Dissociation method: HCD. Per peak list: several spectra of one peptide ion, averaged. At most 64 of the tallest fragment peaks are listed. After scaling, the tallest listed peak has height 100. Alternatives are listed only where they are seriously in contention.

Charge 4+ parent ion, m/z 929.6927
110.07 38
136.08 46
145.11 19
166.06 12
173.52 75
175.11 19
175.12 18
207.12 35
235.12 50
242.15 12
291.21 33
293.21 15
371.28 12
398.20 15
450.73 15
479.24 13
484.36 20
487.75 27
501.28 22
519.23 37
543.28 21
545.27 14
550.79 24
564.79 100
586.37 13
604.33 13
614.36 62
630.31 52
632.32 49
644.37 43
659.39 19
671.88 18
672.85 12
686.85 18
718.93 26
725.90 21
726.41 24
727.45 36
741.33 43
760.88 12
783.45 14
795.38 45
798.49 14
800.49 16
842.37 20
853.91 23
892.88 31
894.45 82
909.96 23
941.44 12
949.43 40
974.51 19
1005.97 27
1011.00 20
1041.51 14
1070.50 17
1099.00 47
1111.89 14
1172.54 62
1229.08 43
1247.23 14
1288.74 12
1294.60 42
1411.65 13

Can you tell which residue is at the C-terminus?
The residue is arginine (R).

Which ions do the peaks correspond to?
y1 +R = 175.12, y6 = 659.39, y9 +AED = 974.51, y9 2+ = 487.75, y10 2+ +D = 545.27, y13 2+ +NYD = 741.33, y15 2+ +SD = 842.37, y16 2+ +T = 892.88, y17 2+ +L = 949.43, y18 2+ +L = 1005.97, y19 2+ +E = 1070.50, y20 2+ +G = 1099.00, y21 2+ +F = 1172.54, y22 2+ +I = 1229.08, y23 2+ +M = 1294.60, y25 2+ +PH = 1411.65, y25 3+ = 941.44, b3 +(itraq4)-EMN = 519.23, b4 +I = 632.32, b5 +Y = 795.38, b6 +V = 894.45, b8 2+ +PH = 564.79, b9 2+ +M = 630.31, b10 2+ +I = 686.85, b14 2+ = 909.96, y9-NH3 2+ = 479.24, a4 = 604.33, int(PH-CO) = 207.12, int(PH) = 235.12, imm H = 110.07, imm Y = 136.08, cleaved tag = 145.11

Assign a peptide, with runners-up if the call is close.
(itraq4)-EMNIYVPHMIFGELLTSDNYDDAEDRITGGR (99%)

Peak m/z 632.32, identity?
At m/z 632.32: b4, corresponding to the first 4 residues (EMNI), charge 1+.

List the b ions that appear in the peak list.
b3, b4, b5, b6, b8, b9, b10 and b14.

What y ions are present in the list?
y1, y6, y9, y10, y13, y15, y16, y17, y18, y19, y20, y21, y22, y23 and y25.